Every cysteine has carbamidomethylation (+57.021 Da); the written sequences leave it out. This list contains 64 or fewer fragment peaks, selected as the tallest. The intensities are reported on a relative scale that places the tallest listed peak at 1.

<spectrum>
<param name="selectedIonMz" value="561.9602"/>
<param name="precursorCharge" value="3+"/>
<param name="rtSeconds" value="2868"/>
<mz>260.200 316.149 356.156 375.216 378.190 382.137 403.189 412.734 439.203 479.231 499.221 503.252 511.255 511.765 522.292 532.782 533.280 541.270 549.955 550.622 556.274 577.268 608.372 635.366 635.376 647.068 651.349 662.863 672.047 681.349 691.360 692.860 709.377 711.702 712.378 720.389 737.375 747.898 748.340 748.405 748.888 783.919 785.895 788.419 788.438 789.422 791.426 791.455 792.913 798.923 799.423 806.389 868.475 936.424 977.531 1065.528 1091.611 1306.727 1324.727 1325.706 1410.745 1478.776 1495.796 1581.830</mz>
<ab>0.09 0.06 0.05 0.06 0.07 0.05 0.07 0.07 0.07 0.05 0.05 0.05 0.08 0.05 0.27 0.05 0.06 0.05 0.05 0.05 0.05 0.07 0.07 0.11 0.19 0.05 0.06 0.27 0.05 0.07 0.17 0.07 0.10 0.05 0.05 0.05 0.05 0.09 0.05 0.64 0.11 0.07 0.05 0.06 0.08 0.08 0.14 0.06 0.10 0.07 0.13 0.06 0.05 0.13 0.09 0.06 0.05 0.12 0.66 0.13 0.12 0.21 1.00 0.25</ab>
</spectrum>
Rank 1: STGNPHIDNLIFDLK
ID confidence: very strong, 99%
Mods: none; Error: -2.4 ppm; Matched intensity: 52%; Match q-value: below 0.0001; Protein's organism: Chryseobacterium nematophagum; Observed mass: 1682.859 Da; Residues the ladder does not order: G3-N4, P5-I7, D8-N9, L14-K15
Fragment ions: 1495.796 is y13, 1324.727 is y11, 748.405 is y13²⁺, 662.863 is y11²⁺, 522.292 is y4, 1478.776 is y13-NH3, 635.376 is y5, 936.424 is b9, 799.423 is y14²⁺ M+1, 1306.727 is y11-H2O, 977.531 is y8, 260.200 is y2, 798.923 is y14²⁺, 375.216 is y3

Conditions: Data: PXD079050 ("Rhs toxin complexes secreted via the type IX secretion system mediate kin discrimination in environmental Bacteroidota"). The biological source of the sample is Chryseobacterium nematophagum. Sample details: material: culture supernatant (secreted proteins); time: overnight culture; extract: TCA precipitation. The proteins were cleaved with trypsin. Acquired on timsTOF HT.